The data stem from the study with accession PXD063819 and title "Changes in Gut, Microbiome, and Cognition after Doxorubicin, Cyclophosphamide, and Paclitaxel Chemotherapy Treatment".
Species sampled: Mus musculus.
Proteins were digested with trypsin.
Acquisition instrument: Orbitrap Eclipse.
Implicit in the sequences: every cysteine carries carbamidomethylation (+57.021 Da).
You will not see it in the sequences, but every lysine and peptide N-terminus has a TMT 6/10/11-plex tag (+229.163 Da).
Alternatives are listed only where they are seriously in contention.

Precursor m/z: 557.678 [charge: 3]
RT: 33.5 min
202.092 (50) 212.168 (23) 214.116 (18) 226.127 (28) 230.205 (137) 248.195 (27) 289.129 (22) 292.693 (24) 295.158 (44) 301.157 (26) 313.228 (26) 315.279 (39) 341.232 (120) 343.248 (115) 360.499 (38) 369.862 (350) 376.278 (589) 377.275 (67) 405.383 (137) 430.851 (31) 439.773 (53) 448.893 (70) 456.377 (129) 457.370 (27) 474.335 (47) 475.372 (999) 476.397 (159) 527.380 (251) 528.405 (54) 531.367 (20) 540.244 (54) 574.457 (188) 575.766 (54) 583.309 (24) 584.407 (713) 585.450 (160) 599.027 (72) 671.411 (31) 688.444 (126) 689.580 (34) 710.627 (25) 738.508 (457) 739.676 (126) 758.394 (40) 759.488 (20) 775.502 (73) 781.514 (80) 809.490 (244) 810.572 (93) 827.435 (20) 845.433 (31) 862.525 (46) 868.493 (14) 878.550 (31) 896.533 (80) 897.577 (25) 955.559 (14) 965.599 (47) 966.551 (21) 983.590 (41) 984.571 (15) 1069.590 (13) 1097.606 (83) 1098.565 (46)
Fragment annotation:
ion	m/z
y1	376.28
y4	688.44
y5	775.50
y6	862.53
b1	343.25
b3	527.38
b4	584.41
b7	809.49
b8	896.53
b9	983.59
b10	1097.61
y4-NH3	671.41
y9-H2O	1069.59
b8-H2O	878.55
b9-H2O	965.60
a7	781.51
int(SNV)	301.16
y1 isotope	377.28
Putative peptide: ILAGPGASSNVVK
Estimated probability: 0.99
Backbone bonds with an ion: 8 of 12; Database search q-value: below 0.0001; Measured neutral mass: 1670.012 Da; Order taken from the database: L2-A3, P5-A7